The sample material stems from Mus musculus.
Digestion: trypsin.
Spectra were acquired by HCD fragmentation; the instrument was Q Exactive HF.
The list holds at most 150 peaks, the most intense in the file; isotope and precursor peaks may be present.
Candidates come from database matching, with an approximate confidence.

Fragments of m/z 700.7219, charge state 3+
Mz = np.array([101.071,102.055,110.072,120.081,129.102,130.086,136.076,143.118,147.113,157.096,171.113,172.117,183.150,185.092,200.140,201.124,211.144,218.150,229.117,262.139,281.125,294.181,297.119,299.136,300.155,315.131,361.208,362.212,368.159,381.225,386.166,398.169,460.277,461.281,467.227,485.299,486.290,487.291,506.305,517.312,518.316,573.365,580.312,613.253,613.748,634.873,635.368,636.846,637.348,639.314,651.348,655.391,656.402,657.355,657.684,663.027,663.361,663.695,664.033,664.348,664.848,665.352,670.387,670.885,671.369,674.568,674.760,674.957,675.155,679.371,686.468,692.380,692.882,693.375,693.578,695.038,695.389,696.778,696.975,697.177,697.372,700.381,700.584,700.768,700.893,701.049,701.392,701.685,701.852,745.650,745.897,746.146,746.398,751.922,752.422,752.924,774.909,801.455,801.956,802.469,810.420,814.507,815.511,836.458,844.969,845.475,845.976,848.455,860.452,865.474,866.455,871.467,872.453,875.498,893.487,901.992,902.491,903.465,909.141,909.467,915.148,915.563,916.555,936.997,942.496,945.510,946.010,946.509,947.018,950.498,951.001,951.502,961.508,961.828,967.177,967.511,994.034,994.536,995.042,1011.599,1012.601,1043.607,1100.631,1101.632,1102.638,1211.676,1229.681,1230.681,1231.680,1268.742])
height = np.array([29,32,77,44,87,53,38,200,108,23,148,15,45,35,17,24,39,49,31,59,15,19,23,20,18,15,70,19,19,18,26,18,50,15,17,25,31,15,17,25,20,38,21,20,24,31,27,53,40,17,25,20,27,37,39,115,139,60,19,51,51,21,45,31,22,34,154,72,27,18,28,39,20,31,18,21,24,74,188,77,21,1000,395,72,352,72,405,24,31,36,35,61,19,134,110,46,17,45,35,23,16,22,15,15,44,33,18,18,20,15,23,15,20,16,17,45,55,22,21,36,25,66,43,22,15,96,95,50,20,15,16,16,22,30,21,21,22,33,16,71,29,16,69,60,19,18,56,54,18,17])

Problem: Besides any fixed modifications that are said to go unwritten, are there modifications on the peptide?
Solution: No, none to report.

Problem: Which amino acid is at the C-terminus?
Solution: The residue is lysine (K).

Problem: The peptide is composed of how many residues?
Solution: 21 residues long.

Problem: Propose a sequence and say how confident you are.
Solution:
* LPSNSVYAGTVPSRVPASVAK, 99%

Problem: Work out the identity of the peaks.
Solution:
663.361: y(20)³⁺ iso1
751.922: y(15)²⁺
663.027: y(20)³⁺
752.422: y(15)²⁺ iso1
147.113: y(1)
945.510: y(19)²⁺
946.010: y(19)²⁺ iso1
129.102: y(1)-H2O
1011.599: y(10)
663.695: y(20)³⁺ iso2
902.491: y(18)²⁺ iso1
130.086: y(1)-NH3
946.509: y(19)²⁺ iso2
218.150: y(2)
752.924: y(15)²⁺ iso2
801.455: y(16)²⁺
183.150: a(2)
901.992: y(18)²⁺
670.387: y(14)²⁺
844.969: y(17)²⁺
211.144: b(2)
136.076: imm(Y)
801.956: y(16)²⁺ iso1
994.536: y(20)²⁺ iso1
845.475: y(17)²⁺ iso1
634.873: y(13)²⁺
670.885: y(14)²⁺ iso1
1012.601: y(10) iso1
386.166: int. PSNS
201.124: y(2)-NH3
936.997: y(19)-NH3²⁺
994.034: y(20)²⁺
580.312: b(6)-H2O
695.038: parent-NH3³⁺
947.018: y(19)²⁺ iso3
299.136: int. PSN
664.033: y(20)³⁺ iso3
845.976: y(17)²⁺ iso2
200.140: y(2)-H2O
893.487: y(18)-NH3²⁺
506.305: y(10)²⁺
1268.742: y(13)
995.042: y(20)²⁺ iso2
281.125: int. PSN-H2O
836.458: y(17)-NH3²⁺